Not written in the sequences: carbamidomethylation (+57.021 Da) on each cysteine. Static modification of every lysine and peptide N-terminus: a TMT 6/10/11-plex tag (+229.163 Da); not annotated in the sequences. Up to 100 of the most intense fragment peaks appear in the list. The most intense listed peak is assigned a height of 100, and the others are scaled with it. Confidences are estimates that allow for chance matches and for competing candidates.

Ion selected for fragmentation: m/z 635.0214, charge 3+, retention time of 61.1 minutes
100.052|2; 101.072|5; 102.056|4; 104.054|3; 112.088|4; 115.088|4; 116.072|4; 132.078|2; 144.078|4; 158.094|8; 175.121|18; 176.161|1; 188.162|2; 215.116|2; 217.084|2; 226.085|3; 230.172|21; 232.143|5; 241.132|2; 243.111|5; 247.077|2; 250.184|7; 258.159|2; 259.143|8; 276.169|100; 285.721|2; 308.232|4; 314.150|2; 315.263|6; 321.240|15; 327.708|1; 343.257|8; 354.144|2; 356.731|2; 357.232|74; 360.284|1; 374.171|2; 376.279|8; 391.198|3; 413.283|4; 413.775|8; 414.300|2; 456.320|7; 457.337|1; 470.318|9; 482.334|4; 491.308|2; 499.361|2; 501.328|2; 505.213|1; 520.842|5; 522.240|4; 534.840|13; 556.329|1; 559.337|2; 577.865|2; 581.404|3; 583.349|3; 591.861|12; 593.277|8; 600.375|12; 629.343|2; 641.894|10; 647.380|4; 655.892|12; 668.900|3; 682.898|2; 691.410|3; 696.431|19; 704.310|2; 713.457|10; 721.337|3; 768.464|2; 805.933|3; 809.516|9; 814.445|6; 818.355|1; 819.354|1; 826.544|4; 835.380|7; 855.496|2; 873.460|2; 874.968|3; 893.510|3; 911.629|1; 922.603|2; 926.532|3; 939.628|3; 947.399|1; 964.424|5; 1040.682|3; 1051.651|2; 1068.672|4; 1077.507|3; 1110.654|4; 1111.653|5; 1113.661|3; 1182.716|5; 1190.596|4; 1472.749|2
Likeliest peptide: IRVDILENQAMDTR (0.99)
Molecular formula: C77[13C]4H140N23[15N]O26S | Matched intensity: 77% | Cleavages seen: 12 of 13 | Protein: Glutathione S-transferase Mu 2 (Gstm2, P15626) | Location: 95-108 | Observed mass: 1902.042 Da | Order not fixed by the main ion series: V3-D4
Peak labels: [(276.169, "y(2)"), (357.232, "b(4)(2+)"), (230.172, "cleaved tag"), (696.431, "b(4)-NH3"), (175.121, "y(1)"), (534.840, "b(7)(2+)"), (655.892, "b(9)(2+)"), (591.861, "b(8)(2+)"), (713.457, "b(4)"), (470.318, "b(6)(2+)"), (809.516, "b(5)-NH3"), (158.094, "y(1)-NH3"), (259.143, "y(2)-NH3"), (593.277, "y(5)"), (343.257, "b(1)"), (413.775, "b(5)(2+)"), (835.380, "y(7)"), (250.184, "b(2)(2+)"), (814.445, "b(12)(2+)"), (315.263, "a(1)"), (964.424, "y(8)"), (243.111, "int(NQ)"), (101.072, "imm Q"), (1182.716, "b(8)"), (1190.596, "y(10)"), (482.334, "b(2)-NH3"), (826.544, "b(5)"), (112.088, "imm R-NH3"), (522.240, "y(4)"), (102.056, "imm E"), (1068.672, "b(7)"), (647.380, "b(9)-NH3(2+)"), (104.054, "imm M"), (391.198, "y(3)"), (691.410, "b(10)(2+)"), (583.349, "b(8)-NH3(2+)"), (721.337, "y(6)"), (939.628, "b(6)"), (1077.507, "y(9)"), (581.404, "b(3)-NH3"), (805.933, "b(12)-NH3(2+)"), (1040.682, "a(7)"), (922.603, "b(6)-NH3"), (682.898, "b(10)-NH3(2+)"), (258.159, "y(2)-H2O"), (704.310, "y(6)-NH3"), (247.077, "int(MD)"), (374.171, "y(3)-NH3"), (314.150, "int(NQA)"), (215.116, "int(NQ-CO)"), (629.343, "prec-NH3(3+)"), (217.084, "int(DT)"), (499.361, "b(2)"), (1051.651, "b(7)-NH3"), (911.629, "a(6)"), (819.354, "y(7)-NH3 M+1"), (947.399, "y(8)-NH3"), (818.355, "y(7)-NH3"), (505.213, "y(4)-NH3")]

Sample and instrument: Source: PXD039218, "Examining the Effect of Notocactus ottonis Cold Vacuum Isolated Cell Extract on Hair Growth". Recorded for this sample: organism: Mus musculus; material: skin; treatment: vehicle (propylene glycol, ethanol, water); time: 1 week; fraction: 4. The digest was prepared with trypsin. Mass spectrometer Q Exactive, fragmentation HCD.